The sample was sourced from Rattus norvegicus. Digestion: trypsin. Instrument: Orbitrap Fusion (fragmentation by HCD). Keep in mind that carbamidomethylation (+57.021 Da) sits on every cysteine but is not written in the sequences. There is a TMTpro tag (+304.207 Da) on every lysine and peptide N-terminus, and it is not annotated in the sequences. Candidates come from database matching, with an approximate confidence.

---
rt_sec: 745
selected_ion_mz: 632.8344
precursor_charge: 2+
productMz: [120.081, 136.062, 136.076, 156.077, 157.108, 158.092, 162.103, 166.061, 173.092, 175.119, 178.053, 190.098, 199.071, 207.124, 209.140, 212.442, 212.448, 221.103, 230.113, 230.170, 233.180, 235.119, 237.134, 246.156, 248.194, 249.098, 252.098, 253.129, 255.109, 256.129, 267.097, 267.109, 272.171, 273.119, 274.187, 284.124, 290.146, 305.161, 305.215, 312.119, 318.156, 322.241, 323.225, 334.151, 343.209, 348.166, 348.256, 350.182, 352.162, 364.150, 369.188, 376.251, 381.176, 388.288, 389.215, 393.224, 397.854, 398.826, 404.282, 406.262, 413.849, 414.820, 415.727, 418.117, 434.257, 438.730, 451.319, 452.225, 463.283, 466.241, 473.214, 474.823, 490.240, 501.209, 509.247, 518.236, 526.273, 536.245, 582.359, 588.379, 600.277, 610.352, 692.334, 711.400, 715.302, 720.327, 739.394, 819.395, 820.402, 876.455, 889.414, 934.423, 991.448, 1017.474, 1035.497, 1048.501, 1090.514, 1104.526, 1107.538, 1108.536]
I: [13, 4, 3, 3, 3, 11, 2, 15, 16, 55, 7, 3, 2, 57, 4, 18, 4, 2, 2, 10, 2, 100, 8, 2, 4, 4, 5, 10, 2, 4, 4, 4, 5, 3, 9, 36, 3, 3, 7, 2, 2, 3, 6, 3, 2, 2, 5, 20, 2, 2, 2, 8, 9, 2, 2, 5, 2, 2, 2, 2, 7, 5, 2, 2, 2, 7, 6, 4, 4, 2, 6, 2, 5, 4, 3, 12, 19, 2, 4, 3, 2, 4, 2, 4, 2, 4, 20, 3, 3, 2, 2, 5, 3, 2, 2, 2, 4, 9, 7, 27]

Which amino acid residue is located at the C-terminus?
Arginine (R).

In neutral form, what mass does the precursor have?
1263.654 Da [(m/z − 1.00728) × 2].

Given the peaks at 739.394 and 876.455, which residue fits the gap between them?
Between the peaks lies a gap of 137.061, matching histidine (H), for which the residue mass is 137.059.

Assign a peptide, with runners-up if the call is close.
ASFEHVDR
Match probability: 99%
Next best: n/a

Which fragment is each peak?
imm. F = 120.081, y1-H2O = 157.108, y1-NH3 = 158.092, y1 = 175.119, y2-NH3 = 273.119, y2 = 290.146, tag ion = 305.215, a1 = 348.256, int. HVD = 352.162, int. SFE = 364.150, b1 = 376.251, y3 = 389.215, b5++ = 438.730, b2 = 463.283, int. SFEH = 501.209, y4-NH3 = 509.247, y4 = 526.273, a3 = 582.359, b3 = 610.352, a4 = 711.400, b4 = 739.394, b5 = 876.455, y7 = 889.414

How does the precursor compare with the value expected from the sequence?
The theoretical m/z is 632.8339, which gives an error of +0.8 ppm.

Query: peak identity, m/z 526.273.
What appears at m/z 526.273 is y4, namely the last 4 residues (HVDR), charge 1+.

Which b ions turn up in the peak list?
b1, b2, b3, b4 and b5.

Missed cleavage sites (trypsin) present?
The peptide contains none.